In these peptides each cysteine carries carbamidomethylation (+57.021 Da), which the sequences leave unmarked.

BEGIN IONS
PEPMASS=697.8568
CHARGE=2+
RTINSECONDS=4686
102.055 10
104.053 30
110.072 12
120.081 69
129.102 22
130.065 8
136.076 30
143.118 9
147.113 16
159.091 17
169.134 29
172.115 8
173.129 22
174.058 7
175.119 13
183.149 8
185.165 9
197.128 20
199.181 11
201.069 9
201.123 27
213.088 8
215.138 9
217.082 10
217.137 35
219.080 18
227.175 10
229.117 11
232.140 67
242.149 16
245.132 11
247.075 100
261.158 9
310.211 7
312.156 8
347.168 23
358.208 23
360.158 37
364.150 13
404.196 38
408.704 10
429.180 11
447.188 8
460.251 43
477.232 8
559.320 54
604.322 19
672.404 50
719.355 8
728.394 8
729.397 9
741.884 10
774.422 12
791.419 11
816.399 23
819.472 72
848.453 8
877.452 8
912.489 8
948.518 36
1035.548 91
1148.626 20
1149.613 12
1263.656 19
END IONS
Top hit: MDISEFLVLDGR
Assignment confidence: 90%
Mods: none
Intensity explained: 62%
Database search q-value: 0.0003
Species: Psylliodes chrysocephalus
Peak annotations:
- 102.055: imm. E
- 104.053: imm. M
- 120.081: imm. F
- 173.129: int. IS-28
- 175.119: y_1
- 201.123: int. IS
- 217.082: int. SE
- 219.080: a_2
- 229.117: int. DI
- 232.140: y_2
- 247.075: b_2
- 261.158: int. FL
- 347.168: y_3
- 360.158: b_3
- 364.150: int. SEF
- 429.180: b_4-18
- 447.188: b_4
- 460.251: y_4
- 477.232: int. ISEF
- 559.320: y_5
- 672.404: y_6
- 819.472: y_7
- 948.518: y_8
- 1035.548: y_9
- 1148.626: y_10
- 1263.656: y_11

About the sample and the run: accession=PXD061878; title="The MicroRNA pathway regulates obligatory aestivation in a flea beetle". The sample comes from Psylliodes chrysocephalus. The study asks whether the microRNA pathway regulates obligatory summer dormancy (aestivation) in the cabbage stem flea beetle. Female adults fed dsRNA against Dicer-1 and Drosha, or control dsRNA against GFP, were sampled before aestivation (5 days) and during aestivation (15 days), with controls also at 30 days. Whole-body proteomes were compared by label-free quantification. Experimental condition: material: whole body, adult females (pool of 4). Protease: trypsin. Setup: Q Exactive, HCD.